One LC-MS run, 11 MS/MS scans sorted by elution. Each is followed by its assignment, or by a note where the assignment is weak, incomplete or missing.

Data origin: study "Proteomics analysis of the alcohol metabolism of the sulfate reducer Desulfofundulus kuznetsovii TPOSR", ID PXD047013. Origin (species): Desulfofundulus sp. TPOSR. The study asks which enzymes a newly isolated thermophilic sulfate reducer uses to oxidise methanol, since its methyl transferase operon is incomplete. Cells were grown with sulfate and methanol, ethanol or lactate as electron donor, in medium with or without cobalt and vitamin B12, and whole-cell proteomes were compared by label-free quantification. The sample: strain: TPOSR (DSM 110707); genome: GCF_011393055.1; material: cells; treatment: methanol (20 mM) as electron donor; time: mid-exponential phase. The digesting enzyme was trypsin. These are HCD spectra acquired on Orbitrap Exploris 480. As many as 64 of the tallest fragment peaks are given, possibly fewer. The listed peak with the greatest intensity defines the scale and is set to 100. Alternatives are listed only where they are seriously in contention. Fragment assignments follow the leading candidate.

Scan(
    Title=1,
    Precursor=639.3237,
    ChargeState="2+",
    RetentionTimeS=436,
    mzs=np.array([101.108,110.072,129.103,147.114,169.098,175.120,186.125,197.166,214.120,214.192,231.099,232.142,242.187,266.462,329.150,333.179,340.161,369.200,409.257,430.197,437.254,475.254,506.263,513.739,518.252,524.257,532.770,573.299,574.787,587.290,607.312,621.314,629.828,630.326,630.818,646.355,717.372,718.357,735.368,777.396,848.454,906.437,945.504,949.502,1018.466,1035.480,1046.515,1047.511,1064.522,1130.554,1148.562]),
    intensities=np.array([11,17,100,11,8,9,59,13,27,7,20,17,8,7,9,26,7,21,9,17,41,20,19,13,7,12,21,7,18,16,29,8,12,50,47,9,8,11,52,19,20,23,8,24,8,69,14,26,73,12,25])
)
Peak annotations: 175.120 y(1)+, 232.142 y(2)+, 369.200 y(3)+, 506.263 y(4)+, 607.312 y(5)+, 735.368 y(6)+, 848.454 y(7)+, 949.502 y(8)+, 475.254 y(8)++, 1064.522 y(9)+, 532.770 y(9)++, 214.120 b(2)+, 329.150 b(3)+, 430.197 b(4)+, 1046.515 b(9)+, 1047.511 y(9)-NH3+, 524.257 y(9)-NH3++, 573.299 y(10)-H2O++, 186.125 a(2)+, 630.326 parent-H2O++, 630.818 parent-NH3++, 110.072 immonium H
Sequences that fit:
- NVDTIQTHHGR [near certain]
Elemental formula: C52H84N20O18 | Calculated monoisotopic mass: 1276.6272 Da | Backbone bonds with an ion: 9 of 10 | Peptide ends: one end was not made by the enzyme

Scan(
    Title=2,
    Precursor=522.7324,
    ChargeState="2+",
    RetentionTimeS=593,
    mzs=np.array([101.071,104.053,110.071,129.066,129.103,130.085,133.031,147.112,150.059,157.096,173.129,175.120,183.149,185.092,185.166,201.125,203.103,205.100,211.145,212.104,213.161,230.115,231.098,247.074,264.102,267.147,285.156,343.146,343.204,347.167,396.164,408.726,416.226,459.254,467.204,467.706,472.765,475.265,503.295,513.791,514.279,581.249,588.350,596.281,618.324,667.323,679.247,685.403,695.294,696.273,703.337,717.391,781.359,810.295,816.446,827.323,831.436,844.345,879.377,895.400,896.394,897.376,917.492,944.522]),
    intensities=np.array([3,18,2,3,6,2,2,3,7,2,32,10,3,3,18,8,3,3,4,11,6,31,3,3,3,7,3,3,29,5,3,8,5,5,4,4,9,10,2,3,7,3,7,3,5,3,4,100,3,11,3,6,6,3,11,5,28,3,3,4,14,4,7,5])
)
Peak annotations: 150.059 y(1)+, 264.102 y(2)+, 844.345 y(8)+, 201.125 b(2)+, 596.281 b(6)+, 667.323 b(7)+, 781.359 b(8)+, 895.400 b(9)+, 247.074 y(2)-NH3+, 827.323 y(8)-NH3+, 173.129 a(2)+, 104.053 immonium M, 110.071 immonium H
Sequences that fit:
- SLGSHNANNM [likely]

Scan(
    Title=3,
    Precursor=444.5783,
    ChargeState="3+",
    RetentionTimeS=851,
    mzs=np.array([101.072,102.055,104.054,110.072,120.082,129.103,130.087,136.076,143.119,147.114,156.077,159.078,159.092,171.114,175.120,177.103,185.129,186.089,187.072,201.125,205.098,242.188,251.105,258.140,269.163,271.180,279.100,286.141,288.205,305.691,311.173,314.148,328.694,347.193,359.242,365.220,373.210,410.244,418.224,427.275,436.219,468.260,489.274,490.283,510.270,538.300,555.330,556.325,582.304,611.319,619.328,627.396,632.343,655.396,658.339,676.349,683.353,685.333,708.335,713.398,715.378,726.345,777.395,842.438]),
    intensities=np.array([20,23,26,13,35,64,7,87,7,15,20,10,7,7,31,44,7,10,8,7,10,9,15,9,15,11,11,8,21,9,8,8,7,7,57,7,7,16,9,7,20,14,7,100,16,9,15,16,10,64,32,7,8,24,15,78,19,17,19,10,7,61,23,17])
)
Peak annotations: 175.120 y(1)+, 288.205 y(2)+, 359.242 y(3)+, 490.283 y(4)+, 619.328 y(5)+, 676.349 y(6)+, 777.395 y(7)+, 242.188 b(2)+, 555.330 b(5)+, 328.694 b(6)++, 713.398 b(7)+, 842.438 b(8)+, 271.180 y(2)-NH3+, 658.339 y(6)-H2O+, 410.244 b(4)-NH3+, 538.300 b(5)-NH3+, 269.163 b(5)-H2O++, 314.148 int. GQQ, 101.072 immonium Q, 102.055 immonium E, 104.054 immonium M
Sequences that fit:
- KLGQQTGEMALR [near certain]
Elemental formula: C55H98N18O18S | Calculated monoisotopic mass: 1330.7027 Da | Backbone bonds with an ion: 8 of 11 | Protein: Putative ABC transport system substrate-binding protein (SAMN02745219_02680, A0A1M6JRJ3) | Peptide ends: one end was not made by the enzyme

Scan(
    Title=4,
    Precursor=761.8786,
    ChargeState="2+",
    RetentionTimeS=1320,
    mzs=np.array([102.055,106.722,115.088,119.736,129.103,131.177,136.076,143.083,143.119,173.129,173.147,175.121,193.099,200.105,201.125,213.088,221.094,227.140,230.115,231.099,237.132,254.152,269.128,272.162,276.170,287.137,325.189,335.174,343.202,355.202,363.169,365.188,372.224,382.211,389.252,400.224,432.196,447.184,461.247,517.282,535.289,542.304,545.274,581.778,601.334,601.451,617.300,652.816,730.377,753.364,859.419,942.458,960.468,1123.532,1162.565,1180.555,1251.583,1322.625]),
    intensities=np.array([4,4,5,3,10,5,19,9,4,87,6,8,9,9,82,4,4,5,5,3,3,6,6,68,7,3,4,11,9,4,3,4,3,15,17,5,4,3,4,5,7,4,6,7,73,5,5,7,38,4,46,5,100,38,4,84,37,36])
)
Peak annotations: 175.121 y(1)+, 276.170 y(2)+, 389.252 y(3)+, 601.334 y(5)+, 730.377 y(6)+, 859.419 y(7)+, 960.468 y(8)+, 1123.532 y(9)+, 1180.555 y(10)+, 1251.583 y(11)+, 1322.625 y(12)+, 201.125 b(2)+, 272.162 b(3)+, 343.202 b(4)+, 400.224 b(5)+, 372.224 y(3)-NH3+, 942.458 y(8)-H2O+, 581.778 y(10)-H2O++, 617.300 y(11)-H2O++, 652.816 y(12)-H2O++, 254.152 b(3)-H2O+, 325.189 b(4)-H2O+, 382.211 b(5)-H2O+, 545.274 b(6)-H2O+, 173.129 a(2)+, 753.364 parent-NH3++, 115.088 int. AA-CO, 143.083 int. AA, 193.099 int. GY-CO, 200.105 int. AAG, 213.088 int. PD, 221.094 int. GY, 231.099 int. TE, 363.169 int. AAGY, 102.055 immonium E, 136.076 immonium Y
Sequences that fit:
- SIAAGYTEEPDITR [near certain]
Elemental formula: C65H103N17O25 | Calculated monoisotopic mass: 1521.7311 Da | Backbone bonds with an ion: 11 of 13 | Peptide ends: one end was not made by the enzyme

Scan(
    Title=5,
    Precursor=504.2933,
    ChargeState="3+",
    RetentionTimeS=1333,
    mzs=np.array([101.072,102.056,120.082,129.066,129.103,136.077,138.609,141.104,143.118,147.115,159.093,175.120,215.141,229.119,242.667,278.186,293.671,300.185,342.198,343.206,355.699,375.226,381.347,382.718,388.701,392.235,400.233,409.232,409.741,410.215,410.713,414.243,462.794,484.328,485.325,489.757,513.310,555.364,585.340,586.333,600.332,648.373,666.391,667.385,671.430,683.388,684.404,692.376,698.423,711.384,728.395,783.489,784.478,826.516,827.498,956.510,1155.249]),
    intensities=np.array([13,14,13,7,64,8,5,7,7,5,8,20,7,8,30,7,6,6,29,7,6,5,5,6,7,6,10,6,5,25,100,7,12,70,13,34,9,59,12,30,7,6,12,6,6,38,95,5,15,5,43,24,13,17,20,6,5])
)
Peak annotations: 175.120 y(1)+, 484.328 y(4)+, 242.667 y(4)++, 555.364 y(5)+, 278.186 y(5)++, 684.404 y(6)+, 783.489 y(7)+, 392.235 y(7)++, 513.310 b(5)+, 600.332 b(6)+, 728.395 b(7)+, 414.243 b(8)++, 956.510 b(9)+, 666.391 y(6)-H2O+, 667.385 y(6)-NH3+, 711.384 b(7)-NH3+, 355.699 b(7)-H2O++, 101.072 immonium Q, 102.056 immonium E
Sequences that fit:
- VKGDLSQVEAPLVR [near certain]
Elemental formula: C66H115N19O21 | Calculated monoisotopic mass: 1509.8515 Da | Backbone bonds with an ion: 7 of 13 | Protein: Riboflavin biosynthesis protein RibBA (ribBA, A0A1M6KFX9) | Peptide ends: one end was not made by the enzyme

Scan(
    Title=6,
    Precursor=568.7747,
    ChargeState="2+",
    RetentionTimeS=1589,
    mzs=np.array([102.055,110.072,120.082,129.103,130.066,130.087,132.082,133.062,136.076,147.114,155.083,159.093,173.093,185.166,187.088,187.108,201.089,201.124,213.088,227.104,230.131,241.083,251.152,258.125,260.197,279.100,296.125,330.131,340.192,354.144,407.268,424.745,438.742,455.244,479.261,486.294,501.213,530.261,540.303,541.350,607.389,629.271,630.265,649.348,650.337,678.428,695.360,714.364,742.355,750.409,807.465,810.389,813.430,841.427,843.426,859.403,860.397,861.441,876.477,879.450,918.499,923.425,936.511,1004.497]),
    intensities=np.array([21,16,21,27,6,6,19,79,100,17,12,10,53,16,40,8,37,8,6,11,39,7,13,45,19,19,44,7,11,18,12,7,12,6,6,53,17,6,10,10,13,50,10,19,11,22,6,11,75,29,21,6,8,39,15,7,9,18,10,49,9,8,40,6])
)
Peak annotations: 133.062 y(1)+, 296.125 y(2)+, 354.144 b(3)+, 501.213 b(4)+, 629.271 b(5)+, 742.355 b(6)+, 841.427 b(7)+, 1004.497 b(8)+, 279.100 y(2)-NH3+, 714.364 a(6)+, 813.430 a(7)+, 110.072 immonium H, 120.082 immonium F, 136.076 immonium Y
Sequences that fit:
- TDHFQLVYN [near certain]
Elemental formula: C52H73N13O16 | Calculated monoisotopic mass: 1135.5298 Da | Backbone bonds with an ion: 6 of 8 | Protein: Pilus assembly protein CpaE (SAMN02745219_02300, A0A1M6IE79) | Peptide ends: one end was not made by the enzyme

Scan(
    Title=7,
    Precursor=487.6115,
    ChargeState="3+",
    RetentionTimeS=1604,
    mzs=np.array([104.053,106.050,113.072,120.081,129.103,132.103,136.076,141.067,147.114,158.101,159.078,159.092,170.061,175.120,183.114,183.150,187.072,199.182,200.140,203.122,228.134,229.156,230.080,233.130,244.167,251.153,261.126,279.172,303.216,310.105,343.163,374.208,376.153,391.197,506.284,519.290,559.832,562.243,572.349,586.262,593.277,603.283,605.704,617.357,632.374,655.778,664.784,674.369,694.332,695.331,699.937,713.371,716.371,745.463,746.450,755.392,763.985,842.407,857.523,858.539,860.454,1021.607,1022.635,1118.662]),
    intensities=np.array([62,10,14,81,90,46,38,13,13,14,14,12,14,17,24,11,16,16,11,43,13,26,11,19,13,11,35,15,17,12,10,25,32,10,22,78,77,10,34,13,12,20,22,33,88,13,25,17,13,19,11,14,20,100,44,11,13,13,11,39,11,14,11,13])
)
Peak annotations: 147.114 y(1)+, 303.216 y(2)+, 519.290 y(4)+, 632.374 y(5)+, 745.463 y(6)+, 858.539 y(7)+, 1021.607 y(8)+, 1118.662 y(9)+, 559.832 y(9)++, 617.357 y(10)++, 674.369 y(11)++, 228.134 b(2)+, 343.163 b(3)+, 603.283 b(5)+, 716.371 b(6)+, 129.103 y(1)-H2O+, 586.262 b(5)-NH3+, 200.140 a(2)+, 374.208 int. PYI, 376.153 int. DPY, 136.076 immonium Y
Sequences that fit:
- LNDPYILITDRK [near certain]
Elemental formula: C66H109N17O20 | Calculated monoisotopic mass: 1459.8035 Da | Backbone bonds with an ion: 10 of 11 | Protein: Chaperonin GroEL (groEL, A0A1M6E6S5) | Peptide ends: one end was not made by the enzyme

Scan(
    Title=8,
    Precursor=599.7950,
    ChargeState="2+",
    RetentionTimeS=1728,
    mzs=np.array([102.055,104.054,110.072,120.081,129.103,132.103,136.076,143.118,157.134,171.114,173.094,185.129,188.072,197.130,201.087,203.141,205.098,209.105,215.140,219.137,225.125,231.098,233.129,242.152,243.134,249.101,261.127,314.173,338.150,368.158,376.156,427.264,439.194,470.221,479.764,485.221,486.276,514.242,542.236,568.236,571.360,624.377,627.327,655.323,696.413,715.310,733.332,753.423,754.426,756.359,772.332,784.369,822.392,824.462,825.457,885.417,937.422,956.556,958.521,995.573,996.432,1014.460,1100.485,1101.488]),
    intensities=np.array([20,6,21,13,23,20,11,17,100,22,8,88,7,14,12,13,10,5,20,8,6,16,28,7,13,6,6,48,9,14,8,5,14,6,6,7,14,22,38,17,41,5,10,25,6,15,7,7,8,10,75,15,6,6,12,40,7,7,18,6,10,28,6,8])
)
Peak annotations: 231.098 y(2)+, 368.158 y(3)+, 439.194 y(4)+, 568.236 y(5)+, 715.310 y(6)+, 772.332 y(7)+, 885.417 y(8)+, 1014.460 y(9)+, 185.129 b(2)+, 314.173 b(3)+, 157.134 a(2)+, 143.118 int. LG-CO, 171.114 int. LG, 173.094 int. EA-CO, 201.087 int. EA, 205.098 int. GF, 209.105 int. AH, 215.140 int. LE-CO, 225.125 int. LE-H2O, 243.134 int. LE, 338.150 int. EAH, 102.055 immonium E, 110.072 immonium H, 120.081 immonium F
Sequences that fit:
- ALELGFEAHPD [near certain]
Elemental formula: C54H79N13O18 | Calculated monoisotopic mass: 1197.5666 Da | Backbone bonds with an ion: 8 of 10 | Protein: Tetratricopeptide repeat-containing protein (SAMN02745219_00875, A0A1M6DA09) | Peptide ends: one end was not made by the enzyme

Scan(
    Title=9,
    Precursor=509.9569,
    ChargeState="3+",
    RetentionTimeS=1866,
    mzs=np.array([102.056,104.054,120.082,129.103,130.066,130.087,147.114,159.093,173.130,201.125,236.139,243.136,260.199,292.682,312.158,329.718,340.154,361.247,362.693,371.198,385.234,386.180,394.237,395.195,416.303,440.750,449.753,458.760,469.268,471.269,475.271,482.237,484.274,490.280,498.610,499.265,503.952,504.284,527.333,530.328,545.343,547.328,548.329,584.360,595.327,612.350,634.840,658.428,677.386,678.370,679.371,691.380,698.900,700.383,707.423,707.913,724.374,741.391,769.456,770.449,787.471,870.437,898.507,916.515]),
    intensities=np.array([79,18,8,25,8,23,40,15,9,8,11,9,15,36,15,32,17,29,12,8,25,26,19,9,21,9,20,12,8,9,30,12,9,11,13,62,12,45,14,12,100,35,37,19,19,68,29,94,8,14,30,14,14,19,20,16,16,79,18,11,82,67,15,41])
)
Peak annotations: 147.114 y(1)+, 260.199 y(2)+, 416.303 y(3)+, 787.471 y(7)+, 394.237 y(7)++, 916.515 y(8)+, 458.760 y(8)++, 371.198 b(4)+, 612.350 b(6)+, 741.391 b(7)+, 634.840 b(12)++, 691.380 b(13)++, 130.087 y(1)-NH3+, 769.456 y(7)-H2O+, 770.449 y(7)-NH3+, 385.234 y(7)-H2O++, 898.507 y(8)-H2O+, 449.753 y(8)-H2O++, 677.386 y(12)-H2O++, 482.237 b(5)-NH3+, 129.103 a(2)+, 503.952 parent-H2O+++, 504.284 parent-NH3+++, 471.269 int. NTVR, 102.056 immonium E
Sequences that fit:
- GVDVQIEGNTVRIK [likely]

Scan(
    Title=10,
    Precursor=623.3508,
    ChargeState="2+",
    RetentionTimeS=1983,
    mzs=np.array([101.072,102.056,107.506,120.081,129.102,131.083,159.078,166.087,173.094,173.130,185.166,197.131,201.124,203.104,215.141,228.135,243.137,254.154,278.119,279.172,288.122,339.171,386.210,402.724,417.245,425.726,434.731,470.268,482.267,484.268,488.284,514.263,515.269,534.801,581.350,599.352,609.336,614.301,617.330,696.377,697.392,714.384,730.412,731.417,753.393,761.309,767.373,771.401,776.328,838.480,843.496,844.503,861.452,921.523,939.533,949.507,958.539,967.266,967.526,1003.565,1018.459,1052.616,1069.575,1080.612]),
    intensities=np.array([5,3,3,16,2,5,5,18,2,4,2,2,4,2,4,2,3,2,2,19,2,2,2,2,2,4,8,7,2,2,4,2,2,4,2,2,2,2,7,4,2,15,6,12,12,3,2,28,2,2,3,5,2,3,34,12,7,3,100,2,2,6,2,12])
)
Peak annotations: 166.087 y(1)+, 279.172 y(2)+, 1003.565 y(9)+, 243.137 b(2)+, 599.352 b(5)+, 714.384 b(6)+, 771.401 b(7)+, 386.210 b(7)++, 434.731 b(8)++, 967.526 b(9)+, 484.268 b(9)++, 1080.612 b(10)+, 581.350 b(5)-H2O+, 696.377 b(6)-H2O+, 753.393 b(7)-H2O+, 425.726 b(8)-H2O++, 949.507 b(9)-H2O+, 102.056 a(1)+, 215.141 a(2)+, 939.533 a(9)+, 1052.616 a(10)+, 197.131 int. PV, 254.154 int. GPV, 120.081 immonium F
Sequences that fit:
- ELTRVDGPVIF [near certain]
Elemental formula: C57H92N14O17 | Calculated monoisotopic mass: 1244.6765 Da | Backbone bonds with an ion: 7 of 10 | Protein: Branched-chain-amino-acid aminotransferase (ilvE, A0A1M6E5K7) | Peptide ends: one end was not made by the enzyme

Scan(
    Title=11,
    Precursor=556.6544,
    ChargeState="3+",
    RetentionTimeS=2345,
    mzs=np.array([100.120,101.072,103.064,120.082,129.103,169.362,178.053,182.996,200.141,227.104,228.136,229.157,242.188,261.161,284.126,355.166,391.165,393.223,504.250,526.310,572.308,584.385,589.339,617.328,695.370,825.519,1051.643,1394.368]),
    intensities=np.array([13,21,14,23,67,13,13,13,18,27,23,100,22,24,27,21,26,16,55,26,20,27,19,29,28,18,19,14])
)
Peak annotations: 229.157 y(2)+, 584.385 y(5)+, 825.519 y(8)+, 526.310 y(10)++, 261.161 b(2)+, 504.250 b(4)+, 617.328 b(5)+, 589.339 a(5)+, 200.141 int. LN-CO, 227.104 int. PE, 228.136 int. LN, 242.188 int. IK, 284.126 int. PEG, 391.165 int. FDQ, 101.072 immonium Q, 120.082 immonium F
Sequences that fit:
- IFDQIPEGALNIKPI [very likely]
Elemental formula: C78H126N18O22 | Calculated monoisotopic mass: 1666.9294 Da | Backbone bonds with an ion: 6 of 14 | Protein: sulfate adenylyltransferase (SAMN02745219_03055, A0A1M6L4S9) | Peptide ends: one end was not made by the enzyme